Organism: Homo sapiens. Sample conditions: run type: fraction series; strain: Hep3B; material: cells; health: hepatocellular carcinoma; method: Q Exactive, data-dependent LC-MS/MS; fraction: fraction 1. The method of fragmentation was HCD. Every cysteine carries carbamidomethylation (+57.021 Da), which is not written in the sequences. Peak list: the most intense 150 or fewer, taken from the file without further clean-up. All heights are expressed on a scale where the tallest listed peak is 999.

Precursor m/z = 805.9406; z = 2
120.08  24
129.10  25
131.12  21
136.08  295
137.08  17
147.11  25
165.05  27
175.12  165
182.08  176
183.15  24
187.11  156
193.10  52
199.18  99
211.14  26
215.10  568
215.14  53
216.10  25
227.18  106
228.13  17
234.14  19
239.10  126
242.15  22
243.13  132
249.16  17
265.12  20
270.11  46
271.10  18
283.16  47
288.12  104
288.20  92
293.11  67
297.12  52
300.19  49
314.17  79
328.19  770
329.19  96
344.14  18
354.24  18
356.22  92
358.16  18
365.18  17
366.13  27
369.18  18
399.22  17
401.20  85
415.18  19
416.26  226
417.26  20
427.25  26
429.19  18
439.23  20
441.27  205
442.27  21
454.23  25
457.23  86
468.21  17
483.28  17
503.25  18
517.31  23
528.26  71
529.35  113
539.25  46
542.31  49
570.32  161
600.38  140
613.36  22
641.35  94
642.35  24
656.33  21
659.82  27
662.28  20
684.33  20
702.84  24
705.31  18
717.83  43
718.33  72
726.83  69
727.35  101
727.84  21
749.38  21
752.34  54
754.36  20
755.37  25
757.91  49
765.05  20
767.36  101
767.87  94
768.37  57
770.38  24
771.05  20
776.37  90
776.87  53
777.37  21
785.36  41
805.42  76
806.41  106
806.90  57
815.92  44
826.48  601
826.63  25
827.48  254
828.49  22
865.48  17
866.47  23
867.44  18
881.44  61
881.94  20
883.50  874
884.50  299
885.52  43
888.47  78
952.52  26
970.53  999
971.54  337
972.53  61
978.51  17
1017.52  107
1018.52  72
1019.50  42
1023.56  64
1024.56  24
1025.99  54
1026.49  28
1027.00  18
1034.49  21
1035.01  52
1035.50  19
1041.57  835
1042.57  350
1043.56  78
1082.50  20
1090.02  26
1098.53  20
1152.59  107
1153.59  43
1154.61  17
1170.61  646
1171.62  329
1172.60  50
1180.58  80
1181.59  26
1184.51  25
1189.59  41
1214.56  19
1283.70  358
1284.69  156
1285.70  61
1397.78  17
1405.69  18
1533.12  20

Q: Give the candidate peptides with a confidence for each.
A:
1) DVILEASGPEAIQIR | 99%

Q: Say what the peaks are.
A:
970.53,y9
883.50,y8
1041.57,y10
328.19,b3
1170.61,y11
826.48,y7
215.10,b2
1283.70,y12
1042.57,y10 isotope
971.54,y9 isotope
1171.62,y11 isotope
884.50,y8 isotope
827.48,y7 isotope
416.26,y3
441.27,b4
175.12,y1
570.32,b5
1284.69,y12 isotope
187.11,a2
600.38,y5
243.13,internal LE
529.35,y4
1152.59,y11-H2O
227.18,internal IL
288.12,internal EAS
199.18,internal IL-CO
329.19,b3 isotope
641.35,b6
356.22,internal ILE
288.20,y2
401.20,internal LEAS
314.17,internal LEA
1043.56,y10 2nd isotope
1023.56,y10-H2O
1285.70,y12 2nd isotope
972.53,y9 2nd isotope
215.14,internal LE-CO
300.19,a3
270.11,internal EAS-H2O
952.52,y9-H2O
427.25,internal ILEA
216.10,b2 isotope
1024.56,y10-H2O isotope
642.35,b6 isotope
866.47,y8-NH3
613.36,a6
242.15,internal IQ
828.49,y7 2nd isotope
442.27,b4 isotope
417.26,y3 isotope

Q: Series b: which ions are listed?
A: b2, b3, b4, b5 and b6.

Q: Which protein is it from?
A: Utrophin (UTRN, P46939), residues 1933 to 1947.

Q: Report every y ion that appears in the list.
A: y1, y2, y3, y4, y5, y7, y8, y9, y10, y11 and y12.